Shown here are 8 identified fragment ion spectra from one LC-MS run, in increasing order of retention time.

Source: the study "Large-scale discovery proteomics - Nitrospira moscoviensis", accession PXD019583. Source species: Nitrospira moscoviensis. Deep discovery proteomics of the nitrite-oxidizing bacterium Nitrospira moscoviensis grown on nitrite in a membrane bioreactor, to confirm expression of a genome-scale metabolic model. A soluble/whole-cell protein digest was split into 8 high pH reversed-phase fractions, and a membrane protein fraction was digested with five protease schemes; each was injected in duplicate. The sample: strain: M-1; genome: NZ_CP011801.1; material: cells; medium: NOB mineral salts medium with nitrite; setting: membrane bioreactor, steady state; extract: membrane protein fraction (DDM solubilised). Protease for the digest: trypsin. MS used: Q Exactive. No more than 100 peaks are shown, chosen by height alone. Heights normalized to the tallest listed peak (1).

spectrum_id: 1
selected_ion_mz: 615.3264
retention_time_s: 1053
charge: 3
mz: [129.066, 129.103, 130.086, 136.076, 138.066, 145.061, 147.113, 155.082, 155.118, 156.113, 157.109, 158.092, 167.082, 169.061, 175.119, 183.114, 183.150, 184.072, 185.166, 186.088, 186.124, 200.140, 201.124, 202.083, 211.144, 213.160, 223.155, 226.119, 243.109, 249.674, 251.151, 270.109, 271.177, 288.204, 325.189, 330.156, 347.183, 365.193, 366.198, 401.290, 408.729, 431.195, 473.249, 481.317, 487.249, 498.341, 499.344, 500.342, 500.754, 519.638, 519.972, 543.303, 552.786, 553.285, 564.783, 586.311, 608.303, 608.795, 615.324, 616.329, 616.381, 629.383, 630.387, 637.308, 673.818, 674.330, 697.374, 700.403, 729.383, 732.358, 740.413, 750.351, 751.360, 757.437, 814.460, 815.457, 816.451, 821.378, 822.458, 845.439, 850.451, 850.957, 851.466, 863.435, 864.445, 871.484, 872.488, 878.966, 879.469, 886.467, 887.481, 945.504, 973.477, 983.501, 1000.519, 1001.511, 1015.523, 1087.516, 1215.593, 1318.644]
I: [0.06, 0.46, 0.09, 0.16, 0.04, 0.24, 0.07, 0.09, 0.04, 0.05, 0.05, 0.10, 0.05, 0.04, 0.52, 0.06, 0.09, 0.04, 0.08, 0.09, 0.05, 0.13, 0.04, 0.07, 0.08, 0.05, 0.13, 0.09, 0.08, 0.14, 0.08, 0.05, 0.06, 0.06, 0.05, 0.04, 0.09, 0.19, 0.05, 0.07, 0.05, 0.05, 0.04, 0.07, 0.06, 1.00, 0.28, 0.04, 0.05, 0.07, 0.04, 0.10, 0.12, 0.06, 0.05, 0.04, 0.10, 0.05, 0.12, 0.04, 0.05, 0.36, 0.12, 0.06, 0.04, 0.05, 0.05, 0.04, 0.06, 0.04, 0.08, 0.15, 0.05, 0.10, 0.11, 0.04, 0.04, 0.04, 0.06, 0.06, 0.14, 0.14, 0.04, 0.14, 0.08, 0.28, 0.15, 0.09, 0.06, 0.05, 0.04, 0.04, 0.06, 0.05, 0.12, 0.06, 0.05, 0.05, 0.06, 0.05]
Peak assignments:
175.119 y1 +R
288.204 y2 +I
401.290 y3 +L
498.341 y4 +P
249.674 y4^2
629.383 y5 +M
757.437 y6 +Q
814.460 y7 +G
871.484 y8 +G
1000.519 y9 +E
729.383 y13^2
850.451 y16^2 +GGK
878.966 y17^2 +G
586.311 y17^3
145.061 b2 +SG
202.083 b3 +G
543.303 b6 +GKR
697.374 b8 +PG
973.477 b10 +FE
487.249 b10^2
1087.516 b12 +GG
1215.593 b13 +Q
608.303 b13^2
673.818 b14^2 +M
157.109 y1-H2O
158.092 y1-NH3
271.177 y2-NH3
481.317 y4-NH3
740.413 y6-NH3
983.501 y9-NH3
184.072 b3-H2O
615.324 precursor^3
155.082 int. PG
183.150 int. PL-CO
186.088 int. GQ
186.124 int. GK
211.144 int. PL
243.109 int. GGQ
431.195 int. PGFE
499.344 y4 isotope
630.387 y5 isotope
815.457 y7 isotope
850.957 y16^2 isotope
851.466 y16^2 2nd isotope
872.488 y8 isotope
879.469 y17^2 isotope
Candidate peptides:
  SGGGKRPGFEGGQMPLIR (confident)
Mods: none
Mass error: +2.8 ppm
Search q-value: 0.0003
Protein's organism: Nitrospira moscoviensis
Order not shown by the fragments: G4-K5, P7-G8

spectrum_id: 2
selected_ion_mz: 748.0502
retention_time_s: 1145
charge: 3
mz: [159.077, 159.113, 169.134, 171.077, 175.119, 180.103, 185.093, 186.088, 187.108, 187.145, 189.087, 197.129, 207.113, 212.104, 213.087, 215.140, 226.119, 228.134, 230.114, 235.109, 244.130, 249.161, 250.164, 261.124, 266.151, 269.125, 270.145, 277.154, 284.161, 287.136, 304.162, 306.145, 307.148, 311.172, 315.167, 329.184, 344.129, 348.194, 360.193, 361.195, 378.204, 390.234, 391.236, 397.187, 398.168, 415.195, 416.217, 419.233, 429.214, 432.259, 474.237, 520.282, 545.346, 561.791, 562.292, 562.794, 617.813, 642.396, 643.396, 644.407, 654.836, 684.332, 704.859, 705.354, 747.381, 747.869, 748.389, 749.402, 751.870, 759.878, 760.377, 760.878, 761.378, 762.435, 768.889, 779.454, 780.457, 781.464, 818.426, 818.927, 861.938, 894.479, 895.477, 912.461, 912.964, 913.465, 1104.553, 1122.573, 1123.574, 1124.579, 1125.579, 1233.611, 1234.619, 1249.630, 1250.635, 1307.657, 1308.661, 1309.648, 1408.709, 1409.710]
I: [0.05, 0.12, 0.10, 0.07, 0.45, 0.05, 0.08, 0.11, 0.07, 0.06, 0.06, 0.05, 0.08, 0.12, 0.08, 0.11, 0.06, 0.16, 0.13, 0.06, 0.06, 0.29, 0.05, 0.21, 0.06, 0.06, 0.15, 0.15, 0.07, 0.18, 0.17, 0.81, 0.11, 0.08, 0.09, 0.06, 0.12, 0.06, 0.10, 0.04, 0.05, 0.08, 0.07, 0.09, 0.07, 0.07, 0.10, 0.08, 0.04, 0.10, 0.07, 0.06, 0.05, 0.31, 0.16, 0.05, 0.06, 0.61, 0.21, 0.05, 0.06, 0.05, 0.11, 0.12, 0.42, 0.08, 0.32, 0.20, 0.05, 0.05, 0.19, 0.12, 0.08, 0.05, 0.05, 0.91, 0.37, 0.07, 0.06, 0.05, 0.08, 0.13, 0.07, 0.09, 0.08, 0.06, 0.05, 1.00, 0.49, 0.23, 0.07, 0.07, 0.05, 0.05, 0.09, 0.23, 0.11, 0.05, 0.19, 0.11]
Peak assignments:
175.119 y1 +R
304.162 y2 +E
432.259 y3 +K
545.346 y4 +L
642.396 y5 +P
779.454 y6 +H
390.234 y6^2
894.479 y7 +D
1122.573 y9 +PM
561.791 y9^2
1250.635 y10 +Q
1307.657 y11 +G
1408.709 y12 +T
704.859 y12^2
768.889 y13^2 +Q
818.426 y14^2 +V
861.938 y15^2 +S
912.461 y16^2 +T
306.145 b3 +AAY
419.233 b4 +L
520.282 b5 +T
287.136 y2-NH3
762.435 y6-NH3
1104.553 y9-H2O
1233.611 y10-NH3
759.878 y13-H2O^2
760.377 y13-NH3^2
391.236 a4
159.077 int. TG
159.113 int. SV-CO
171.077 int. TS-H2O
186.088 int. GQ
187.108 int. SV
187.145 int. LT-CO
189.087 int. TS
197.129 int. LT-H2O
207.113 int. AY-CO
212.104 int. QT-H2O
215.140 int. LT
226.119 int. QP
228.134 int. VQ
230.114 int. QT
235.109 int. AY
249.161 int. YL-CO
277.154 int. YL
311.172 int. VQT-H2O
315.167 int. SVQ
329.184 int. VQT
344.129 int. PMD
348.194 int. AYL
360.193 int. YLT-H2O
378.204 int. YLT
415.195 int. QTGQ
416.217 int. TSVQ
250.164 int. YL-CO isotope
307.148 b3 isotope
361.195 int. YLT-H2O isotope
562.292 y9^2 isotope
562.794 y9^2 2nd isotope
643.396 y5 isotope
760.878 y13-NH3^2 isotope
761.378 y13-NH3^2 2nd isotope
780.457 y6 isotope
781.464 y6 2nd isotope
818.927 y14^2 isotope
895.477 y7 isotope
912.964 y16^2 isotope
913.465 y16^2 2nd isotope
1123.574 y9 isotope
1124.579 y9 2nd isotope
1125.579 y9 3rd isotope
1234.619 y10-NH3 isotope
1308.661 y11 isotope
1409.710 y12 isotope
Candidate peptides:
  AAYLTSVQTGQPMDHPLKER (confident)
Mods: none
Mass error: +3.4 ppm
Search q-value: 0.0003
Protein's organism: Nitrospira moscoviensis
Order not shown by the fragments: A1-Y3, P12-M13

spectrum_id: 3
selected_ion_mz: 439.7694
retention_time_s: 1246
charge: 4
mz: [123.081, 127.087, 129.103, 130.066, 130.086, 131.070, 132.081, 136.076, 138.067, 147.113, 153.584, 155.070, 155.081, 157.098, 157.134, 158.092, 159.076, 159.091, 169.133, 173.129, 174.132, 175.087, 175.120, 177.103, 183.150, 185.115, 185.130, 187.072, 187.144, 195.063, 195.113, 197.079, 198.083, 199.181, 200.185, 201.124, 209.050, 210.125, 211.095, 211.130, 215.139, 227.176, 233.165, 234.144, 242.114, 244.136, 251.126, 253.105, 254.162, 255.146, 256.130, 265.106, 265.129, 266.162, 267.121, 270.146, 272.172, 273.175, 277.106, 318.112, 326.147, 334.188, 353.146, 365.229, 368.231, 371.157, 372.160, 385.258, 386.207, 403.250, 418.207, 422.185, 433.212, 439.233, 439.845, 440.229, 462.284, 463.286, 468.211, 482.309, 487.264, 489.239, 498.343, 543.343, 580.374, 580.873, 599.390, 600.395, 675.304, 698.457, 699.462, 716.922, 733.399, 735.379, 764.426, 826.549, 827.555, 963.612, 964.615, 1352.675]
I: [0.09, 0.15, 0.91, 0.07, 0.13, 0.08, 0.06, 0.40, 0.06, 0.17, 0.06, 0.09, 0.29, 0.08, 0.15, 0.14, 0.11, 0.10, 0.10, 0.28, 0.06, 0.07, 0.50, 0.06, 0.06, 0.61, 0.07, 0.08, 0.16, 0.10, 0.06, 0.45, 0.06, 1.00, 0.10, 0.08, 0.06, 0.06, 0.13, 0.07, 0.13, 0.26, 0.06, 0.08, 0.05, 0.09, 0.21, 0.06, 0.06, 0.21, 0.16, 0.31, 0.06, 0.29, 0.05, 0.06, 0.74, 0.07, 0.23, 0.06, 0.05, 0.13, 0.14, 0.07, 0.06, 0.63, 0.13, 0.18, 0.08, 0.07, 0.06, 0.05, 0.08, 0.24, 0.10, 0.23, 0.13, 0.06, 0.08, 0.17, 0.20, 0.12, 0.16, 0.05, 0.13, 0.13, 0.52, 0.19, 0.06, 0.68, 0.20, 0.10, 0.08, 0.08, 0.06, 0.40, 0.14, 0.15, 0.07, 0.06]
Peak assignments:
175.120 y1 +R
272.172 y2 +P
385.258 y3 +I
498.343 y4 +I
599.390 y5 +T
698.457 y6 +V
826.549 y7 +K
963.612 y8 +H
482.309 y8^2
580.374 y10^2 +PV
716.922 y13^2 +GTD
227.176 b2 +LL
158.092 y1-NH3
254.162 y2-H2O
255.146 y2-NH3
368.231 y3-NH3
199.181 a2
256.130 int. PGT
334.188 int. PVH
365.229 int. VHK
371.157 int. PGTD
462.284 int. PVHK
468.211 int. PGTDP
200.185 a2 isotope
273.175 y2 isotope
372.160 int. PGTD isotope
463.286 int. PVHK isotope
580.873 y10^2 isotope
600.395 y5 isotope
699.462 y6 isotope
827.555 y7 isotope
964.615 y8 isotope
Candidate peptides:
  LLPGTDPVHKVTIIPR (confident)
Mods: none
Mass error: +4.4 ppm
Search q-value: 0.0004
Protein's organism: Nitrospira moscoviensis
Order not shown by the fragments: G4-D6, P7-V8

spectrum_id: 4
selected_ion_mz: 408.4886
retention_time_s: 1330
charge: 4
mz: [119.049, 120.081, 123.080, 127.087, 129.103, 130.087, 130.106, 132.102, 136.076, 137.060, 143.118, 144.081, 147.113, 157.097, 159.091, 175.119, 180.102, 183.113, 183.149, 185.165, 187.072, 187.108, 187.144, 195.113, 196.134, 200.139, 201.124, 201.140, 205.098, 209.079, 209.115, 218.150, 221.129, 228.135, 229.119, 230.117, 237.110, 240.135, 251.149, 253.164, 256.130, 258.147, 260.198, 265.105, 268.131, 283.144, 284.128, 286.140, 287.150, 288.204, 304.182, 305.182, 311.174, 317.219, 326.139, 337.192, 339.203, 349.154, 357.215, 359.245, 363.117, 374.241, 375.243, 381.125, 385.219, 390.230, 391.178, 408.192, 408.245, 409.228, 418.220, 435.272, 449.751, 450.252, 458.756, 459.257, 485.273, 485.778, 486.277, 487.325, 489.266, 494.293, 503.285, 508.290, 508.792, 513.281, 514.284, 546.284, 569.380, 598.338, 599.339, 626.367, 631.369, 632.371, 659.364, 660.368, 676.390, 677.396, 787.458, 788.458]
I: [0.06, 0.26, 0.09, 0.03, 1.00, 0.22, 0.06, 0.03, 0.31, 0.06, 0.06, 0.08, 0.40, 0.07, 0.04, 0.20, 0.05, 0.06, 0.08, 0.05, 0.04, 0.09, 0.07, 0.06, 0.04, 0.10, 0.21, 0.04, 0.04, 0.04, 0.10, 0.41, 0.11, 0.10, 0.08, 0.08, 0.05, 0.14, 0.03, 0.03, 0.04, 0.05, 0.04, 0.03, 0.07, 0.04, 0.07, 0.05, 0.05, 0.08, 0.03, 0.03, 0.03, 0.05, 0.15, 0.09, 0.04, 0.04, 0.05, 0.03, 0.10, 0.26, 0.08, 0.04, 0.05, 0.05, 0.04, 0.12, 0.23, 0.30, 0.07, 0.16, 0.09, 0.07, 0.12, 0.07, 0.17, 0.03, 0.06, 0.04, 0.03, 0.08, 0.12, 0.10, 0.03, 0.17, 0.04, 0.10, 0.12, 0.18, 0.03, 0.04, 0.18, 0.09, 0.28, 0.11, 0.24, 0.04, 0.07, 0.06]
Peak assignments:
147.113 y1 +K
218.150 y2 +A
317.219 y3 +V
374.241 y4 +G
503.285 y5 +E
304.182 b2 +FR
418.220 b3 +N
546.284 b5 +AG
659.364 b6 +I
787.458 b7 +K
458.756 b8^2 +E
508.290 b9^2 +V
129.103 y1-H2O
130.087 y1-NH3
200.139 y2-H2O
201.124 y2-NH3
357.215 y4-NH3
485.273 y5-H2O
287.150 b2-NH3
144.081 b2-NH3^2
449.751 b8-H2O^2
390.230 a3
631.369 a6
228.135 int. GVA
268.131 int. EGV-H2O
286.140 int. EGV
120.081 imm(F)
130.106 y1-H2O isotope
375.243 y4 isotope
450.252 b8-H2O^2 isotope
459.257 b8^2 isotope
486.277 y5-H2O isotope
508.792 b9^2 isotope
632.371 a6 isotope
660.368 b6 isotope
788.458 b7 isotope
Candidate peptides:
  FRNAGIKEVLEGVAK (confident)
Mods: none
Mass error: +3.1 ppm
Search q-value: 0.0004
Protein's organism: Nitrospira moscoviensis
Order not shown by the fragments: F1-R2, A4-G5
Probable second peptide in the scan: LRDQIYFLR/3 at m/z 408.57, with y1 175.119, y2 288.204, b3 385.219, y3 435.272, b4 513.281, y4 598.338, b5 626.367

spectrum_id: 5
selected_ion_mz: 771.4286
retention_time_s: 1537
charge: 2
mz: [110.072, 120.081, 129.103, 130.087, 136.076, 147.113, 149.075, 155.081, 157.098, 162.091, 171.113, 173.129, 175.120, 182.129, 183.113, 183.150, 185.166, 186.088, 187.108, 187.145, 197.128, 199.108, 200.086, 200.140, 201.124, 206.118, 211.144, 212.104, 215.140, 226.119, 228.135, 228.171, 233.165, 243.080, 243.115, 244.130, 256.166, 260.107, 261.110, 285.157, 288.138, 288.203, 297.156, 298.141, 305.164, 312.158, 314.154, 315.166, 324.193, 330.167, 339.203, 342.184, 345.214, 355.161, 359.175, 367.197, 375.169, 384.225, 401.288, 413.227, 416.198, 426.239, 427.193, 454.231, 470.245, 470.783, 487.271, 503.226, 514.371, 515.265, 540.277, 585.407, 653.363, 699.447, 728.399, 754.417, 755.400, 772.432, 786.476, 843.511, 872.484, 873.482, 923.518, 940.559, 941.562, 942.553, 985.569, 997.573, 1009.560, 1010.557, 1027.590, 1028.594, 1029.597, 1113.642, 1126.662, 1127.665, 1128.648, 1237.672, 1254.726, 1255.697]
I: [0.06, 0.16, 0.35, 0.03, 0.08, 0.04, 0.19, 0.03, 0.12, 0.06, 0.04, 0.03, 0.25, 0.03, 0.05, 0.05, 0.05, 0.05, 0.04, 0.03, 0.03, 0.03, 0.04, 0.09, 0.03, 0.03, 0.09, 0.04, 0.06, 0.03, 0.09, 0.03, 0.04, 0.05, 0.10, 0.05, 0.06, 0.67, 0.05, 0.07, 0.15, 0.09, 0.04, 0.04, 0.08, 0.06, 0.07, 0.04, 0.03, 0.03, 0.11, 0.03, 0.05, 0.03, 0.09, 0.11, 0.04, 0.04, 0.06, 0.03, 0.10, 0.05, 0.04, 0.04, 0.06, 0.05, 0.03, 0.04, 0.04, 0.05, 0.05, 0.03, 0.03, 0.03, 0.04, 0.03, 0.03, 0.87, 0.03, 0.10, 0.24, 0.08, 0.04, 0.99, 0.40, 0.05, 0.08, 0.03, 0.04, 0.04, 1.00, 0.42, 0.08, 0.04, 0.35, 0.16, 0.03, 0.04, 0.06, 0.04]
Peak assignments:
175.120 y1 +R
288.203 y2 +I
401.288 y3 +I
514.371 y4 +L
585.407 y5 +A
699.447 y6 +N
786.476 y7 +S
843.511 y8 +G
940.559 y9 +P
470.783 y9^2
1027.590 y10 +S
1126.662 y11 +V
1254.726 y12 +Q
157.098 b2 +GV
288.138 b3 +M
416.198 b4 +Q
515.265 b5 +V
1010.557 y10-NH3
129.103 a2
487.271 a5
155.081 int. PG
186.088 int. NA
187.108 int. VS
200.140 int. QV-CO
228.135 int. QV
260.107 int. MQ
297.156 int. QVS-H2O
315.166 int. QVS
359.175 int. VMQ
427.193 int. PGSNA
540.277 int. PGSNAL
261.110 int. MQ isotope
941.562 y9 isotope
1028.594 y10 isotope
1029.597 y10 2nd isotope
1127.665 y11 isotope
Candidate peptides:
  GVMQVSPGSNALIIR (confident)
Mods: none
Mass error: +2.0 ppm
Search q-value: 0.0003
Protein's organism: Nitrospira moscoviensis
Order not shown by the fragments: G1-V2

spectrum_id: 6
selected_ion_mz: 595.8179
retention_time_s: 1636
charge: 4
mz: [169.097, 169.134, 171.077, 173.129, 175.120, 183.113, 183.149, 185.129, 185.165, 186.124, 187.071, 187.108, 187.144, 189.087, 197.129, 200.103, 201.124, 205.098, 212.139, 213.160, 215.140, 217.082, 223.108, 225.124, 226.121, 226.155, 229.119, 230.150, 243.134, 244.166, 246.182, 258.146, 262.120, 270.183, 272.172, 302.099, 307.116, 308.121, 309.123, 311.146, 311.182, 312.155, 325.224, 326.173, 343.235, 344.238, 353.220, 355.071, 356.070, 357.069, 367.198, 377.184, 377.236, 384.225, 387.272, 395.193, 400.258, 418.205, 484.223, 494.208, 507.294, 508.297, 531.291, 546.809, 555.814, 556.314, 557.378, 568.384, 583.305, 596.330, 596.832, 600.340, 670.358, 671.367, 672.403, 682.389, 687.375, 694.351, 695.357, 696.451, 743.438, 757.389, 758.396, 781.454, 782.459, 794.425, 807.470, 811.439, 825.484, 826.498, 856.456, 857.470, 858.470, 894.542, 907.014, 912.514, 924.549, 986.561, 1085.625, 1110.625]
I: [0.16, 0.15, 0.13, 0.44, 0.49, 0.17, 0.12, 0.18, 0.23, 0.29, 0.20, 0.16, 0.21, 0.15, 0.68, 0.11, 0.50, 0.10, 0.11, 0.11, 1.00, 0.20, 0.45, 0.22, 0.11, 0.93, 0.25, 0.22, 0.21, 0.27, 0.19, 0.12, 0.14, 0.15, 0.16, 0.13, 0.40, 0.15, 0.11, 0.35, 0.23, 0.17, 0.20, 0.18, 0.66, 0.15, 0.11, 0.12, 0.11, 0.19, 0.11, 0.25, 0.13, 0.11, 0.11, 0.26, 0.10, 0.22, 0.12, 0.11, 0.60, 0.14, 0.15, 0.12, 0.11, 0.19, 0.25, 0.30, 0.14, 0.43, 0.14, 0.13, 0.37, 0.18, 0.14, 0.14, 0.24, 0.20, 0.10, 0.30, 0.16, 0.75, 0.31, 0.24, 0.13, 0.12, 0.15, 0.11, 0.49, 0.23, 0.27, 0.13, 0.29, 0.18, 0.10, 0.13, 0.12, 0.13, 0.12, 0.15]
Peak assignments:
246.182 y2 +VK
197.129 y3^2 +F
507.294 y5 +GG
670.358 y6 +Y
757.389 y7 +S
856.456 y8 +V
226.155 b2 +KP
682.389 b6
781.454 b7 +V
894.542 b8 +I
1110.625 b10 +SE
555.814 b10^2
546.809 b10-H2O^2
262.120 int. GGF
302.099 int. DGE
508.297 y5 isotope
671.367 y6 isotope
758.396 y7 isotope
782.459 b7 isotope
Candidate peptides:
  KPKEQAVISEIDGEVSYGGFVK (confident)
Mods: none
Mass error: +4.3 ppm
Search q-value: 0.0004
Protein's organism: Nitrospira moscoviensis
Order not shown by the fragments: K1-P2, K3-A6, S9-E10, I11-E14, V21-K22

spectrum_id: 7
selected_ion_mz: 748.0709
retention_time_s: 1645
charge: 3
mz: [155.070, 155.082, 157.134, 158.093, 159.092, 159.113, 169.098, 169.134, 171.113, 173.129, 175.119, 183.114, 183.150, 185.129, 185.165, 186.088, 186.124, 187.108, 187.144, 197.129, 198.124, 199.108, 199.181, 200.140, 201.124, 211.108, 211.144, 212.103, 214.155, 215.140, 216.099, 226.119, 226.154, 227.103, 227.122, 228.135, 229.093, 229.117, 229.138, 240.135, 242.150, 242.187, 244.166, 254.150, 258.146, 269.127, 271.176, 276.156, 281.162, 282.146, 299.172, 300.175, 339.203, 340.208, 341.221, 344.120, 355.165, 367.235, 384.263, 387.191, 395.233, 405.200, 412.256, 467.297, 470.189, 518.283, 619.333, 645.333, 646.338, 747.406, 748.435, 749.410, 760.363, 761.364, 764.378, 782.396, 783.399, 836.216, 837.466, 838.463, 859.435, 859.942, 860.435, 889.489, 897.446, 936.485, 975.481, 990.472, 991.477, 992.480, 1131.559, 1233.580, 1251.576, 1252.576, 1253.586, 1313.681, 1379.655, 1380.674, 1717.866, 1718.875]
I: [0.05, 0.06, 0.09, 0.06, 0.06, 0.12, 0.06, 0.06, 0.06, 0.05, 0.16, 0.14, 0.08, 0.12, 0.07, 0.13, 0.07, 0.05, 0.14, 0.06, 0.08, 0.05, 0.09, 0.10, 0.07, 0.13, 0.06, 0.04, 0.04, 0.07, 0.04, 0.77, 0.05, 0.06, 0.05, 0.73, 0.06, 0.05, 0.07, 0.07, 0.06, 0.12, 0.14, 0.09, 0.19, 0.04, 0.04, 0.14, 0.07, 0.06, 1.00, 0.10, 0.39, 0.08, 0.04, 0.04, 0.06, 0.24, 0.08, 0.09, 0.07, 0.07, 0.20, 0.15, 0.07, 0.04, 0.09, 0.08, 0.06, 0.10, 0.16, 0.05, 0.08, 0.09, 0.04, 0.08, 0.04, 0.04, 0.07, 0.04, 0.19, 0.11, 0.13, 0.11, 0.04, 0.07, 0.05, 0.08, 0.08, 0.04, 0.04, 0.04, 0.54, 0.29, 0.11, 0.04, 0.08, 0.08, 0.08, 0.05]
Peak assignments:
276.156 y2 +EK
405.200 y3 +E
518.283 y4 +I
619.333 y5 +T
782.396 y6 +Y
1251.576 y10
1717.866 y14
859.435 y14^2
228.135 b2 +IN
299.172 b3 +A
412.256 b4 +I
258.146 y2-H2O
387.191 y3-H2O
764.378 y6-H2O
211.108 b2-NH3
281.162 b3-H2O
282.146 b3-NH3
395.233 b4-NH3
200.140 a2
271.176 a3
384.263 a4
339.203 int. IPQ
355.165 int. PEQ
467.297 int. PQLK
470.189 int. PEQD
229.138 b2 isotope
300.175 b3 isotope
340.208 int. IPQ isotope
783.399 y6 isotope
859.942 y14^2 isotope
1252.576 y10 isotope
1253.586 y10 2nd isotope
1718.875 y14 isotope
Candidate peptides:
  INAIIPQLKPEQDYTIEEK (confident)
Mods: none
Mass error: +0.7 ppm
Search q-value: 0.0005
Protein's organism: Nitrospira moscoviensis
Order not shown by the fragments: I1-N2, P6-K9, P10-D13, E18-K19

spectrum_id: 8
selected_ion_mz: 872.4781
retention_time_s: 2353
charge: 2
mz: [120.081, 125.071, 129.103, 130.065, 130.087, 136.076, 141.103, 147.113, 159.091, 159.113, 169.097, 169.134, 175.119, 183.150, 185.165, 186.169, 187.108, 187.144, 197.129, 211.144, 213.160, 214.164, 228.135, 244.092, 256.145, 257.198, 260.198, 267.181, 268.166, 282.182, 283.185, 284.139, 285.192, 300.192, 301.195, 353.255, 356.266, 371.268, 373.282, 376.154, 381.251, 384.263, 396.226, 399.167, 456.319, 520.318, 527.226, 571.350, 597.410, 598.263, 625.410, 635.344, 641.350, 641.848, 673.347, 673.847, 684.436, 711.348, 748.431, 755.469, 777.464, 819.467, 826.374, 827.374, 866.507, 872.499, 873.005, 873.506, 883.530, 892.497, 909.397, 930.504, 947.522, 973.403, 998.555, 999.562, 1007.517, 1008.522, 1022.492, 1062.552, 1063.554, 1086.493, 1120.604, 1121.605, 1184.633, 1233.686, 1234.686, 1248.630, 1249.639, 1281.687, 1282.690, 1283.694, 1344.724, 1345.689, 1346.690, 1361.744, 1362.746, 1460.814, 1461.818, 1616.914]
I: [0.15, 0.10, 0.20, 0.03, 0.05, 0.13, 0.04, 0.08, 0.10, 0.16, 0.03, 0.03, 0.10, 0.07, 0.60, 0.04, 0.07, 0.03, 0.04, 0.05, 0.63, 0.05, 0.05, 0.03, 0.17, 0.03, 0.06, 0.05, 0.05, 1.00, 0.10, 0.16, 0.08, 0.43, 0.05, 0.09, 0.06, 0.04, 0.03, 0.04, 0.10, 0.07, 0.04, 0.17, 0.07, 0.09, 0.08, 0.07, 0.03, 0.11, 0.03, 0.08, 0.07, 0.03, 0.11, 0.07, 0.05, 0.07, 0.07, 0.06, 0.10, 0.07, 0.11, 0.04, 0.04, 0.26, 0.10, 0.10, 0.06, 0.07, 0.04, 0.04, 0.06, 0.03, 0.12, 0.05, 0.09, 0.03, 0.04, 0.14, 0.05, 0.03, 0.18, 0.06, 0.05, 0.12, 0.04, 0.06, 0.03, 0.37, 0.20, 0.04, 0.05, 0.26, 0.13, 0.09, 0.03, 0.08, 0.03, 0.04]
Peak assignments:
147.113 y1 +K
260.198 y2 +L
373.282 y3 +L
520.318 y4 +M[Oxidation]
635.344 y5 +D
748.431 y6 +L
819.467 y7 +A
947.522 y8 +Q
1062.552 y9 +D
1248.630 y10 +W
1345.689 y11 +P
673.347 y11^2
213.160 b2 +LV
300.192 b3 +S
129.103 y1-H2O
130.087 y1-NH3
456.319 y4-CH4SO
571.350 y5-CH4SO
755.469 y7-CH4SO
883.530 y8-CH4SO
930.504 y8-NH3
998.555 y9-CH4SO
1184.633 y10-CH4SO
1281.687 y11-CH4SO
641.350 y11-CH4SO^2
282.182 b3-H2O
381.251 b4-H2O
185.165 a2
159.113 int. VS-CO
169.097 int. VS-H2O
169.134 int. VP-CO
187.108 int. VS
197.129 int. VP
244.092 int. DQ
256.145 int. PW-CO
284.139 int. PW
376.154 int. LDM[Oxidation]
399.167 int. PWD
527.226 int. PWDQ
598.263 int. PWDQA
711.348 int. PWDQAL
159.091 imm(W)
186.169 a2 isotope
214.164 b2 isotope
283.185 b3-H2O isotope
301.195 b3 isotope
641.848 y11-CH4SO^2 isotope
673.847 y11^2 isotope
999.562 y9-CH4SO isotope
1063.554 y9 isotope
1249.639 y10 isotope
1282.690 y11-CH4SO isotope
1283.694 y11-CH4SO 2nd isotope
1346.690 y11 isotope
Candidate peptides:
  LVSVPWDQALDM[Oxidation]LLK (confident)
Mods: oxidation on M12
Mass error: +8.0 ppm
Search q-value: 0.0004
Protein's organism: Nitrospira moscoviensis
Order not shown by the fragments: L1-V2
Probable second peptide in the scan: KGVVQILDDLAALAYR/2 at m/z 873.01, with y1 175.119, b3 285.192, b4 384.263, y7 777.464, y8 892.497, y9 1007.517, y10 1120.604, y11 1233.686, y12 1361.744, y13 1460.814, y15 1616.914